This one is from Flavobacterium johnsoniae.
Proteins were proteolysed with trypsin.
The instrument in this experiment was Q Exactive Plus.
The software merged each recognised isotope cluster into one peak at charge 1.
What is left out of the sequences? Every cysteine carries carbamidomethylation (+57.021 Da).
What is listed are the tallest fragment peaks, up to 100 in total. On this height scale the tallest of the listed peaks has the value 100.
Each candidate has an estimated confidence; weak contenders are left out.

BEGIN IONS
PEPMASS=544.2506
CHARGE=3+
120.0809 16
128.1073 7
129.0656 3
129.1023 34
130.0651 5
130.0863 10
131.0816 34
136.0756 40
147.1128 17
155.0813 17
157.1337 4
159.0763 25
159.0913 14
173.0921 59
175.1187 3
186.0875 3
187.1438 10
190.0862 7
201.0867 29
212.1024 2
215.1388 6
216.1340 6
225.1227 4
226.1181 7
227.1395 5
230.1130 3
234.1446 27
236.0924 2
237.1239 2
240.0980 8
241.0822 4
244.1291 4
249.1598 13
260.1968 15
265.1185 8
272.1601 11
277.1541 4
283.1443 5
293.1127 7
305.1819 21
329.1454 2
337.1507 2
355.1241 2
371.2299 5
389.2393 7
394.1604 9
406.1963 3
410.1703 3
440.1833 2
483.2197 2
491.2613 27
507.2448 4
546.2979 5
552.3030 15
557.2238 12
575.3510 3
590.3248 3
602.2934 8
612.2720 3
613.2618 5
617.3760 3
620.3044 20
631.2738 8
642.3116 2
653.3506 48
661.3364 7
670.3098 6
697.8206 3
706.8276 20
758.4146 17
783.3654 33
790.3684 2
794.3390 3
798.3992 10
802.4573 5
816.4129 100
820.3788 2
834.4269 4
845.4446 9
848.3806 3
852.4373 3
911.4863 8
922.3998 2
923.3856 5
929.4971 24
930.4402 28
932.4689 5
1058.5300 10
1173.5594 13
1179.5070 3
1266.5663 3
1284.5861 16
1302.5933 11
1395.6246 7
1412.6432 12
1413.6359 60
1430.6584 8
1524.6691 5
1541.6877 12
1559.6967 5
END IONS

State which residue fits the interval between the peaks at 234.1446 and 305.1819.
The gap amounts to 71.0373; the matching residue is alanine (A) at residue mass 71.0371.

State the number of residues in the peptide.
It has 13 residues.

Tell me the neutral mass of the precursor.
1629.730 Da, which is the difference m/z − 1.00728 multiplied by 3.

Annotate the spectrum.
y(1) +K (147.11), y(2) +S (234.14), y(3) +A (305.18), y(4) +W (491.26), y(5) +E (620.30), y(6) +Y (783.37), y(7) +F (930.44), y(8) +K (1058.53), y(9) +D (1173.56), y(10) +E (1302.59), y(11) +Q (1430.66), y(12) +E (1559.70), b(2) +AE (201.09), b(3) +Q (329.15), b(7) (848.38), y(1)-H2O (129.10), y(1)-NH3 (130.09), y(2)-H2O (216.13), y(5)-H2O (602.29), y(10)-H2O (1284.59), y(11)-H2O (1412.64), y(11)-NH3 (1413.64), y(11)-H2O++ (706.83), y(12)-H2O (1541.69), a(2) (173.09), a(7) (820.38), int. AS-CO (131.08), int. AS (159.08), int. DK (244.13), int. YE-CO (265.12), int. YE (293.11), int. FYE (440.18), immonium F (120.08), immonium Y (136.08), immonium W (159.09)

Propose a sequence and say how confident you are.
* AEQEDKFYEWASK, 0.99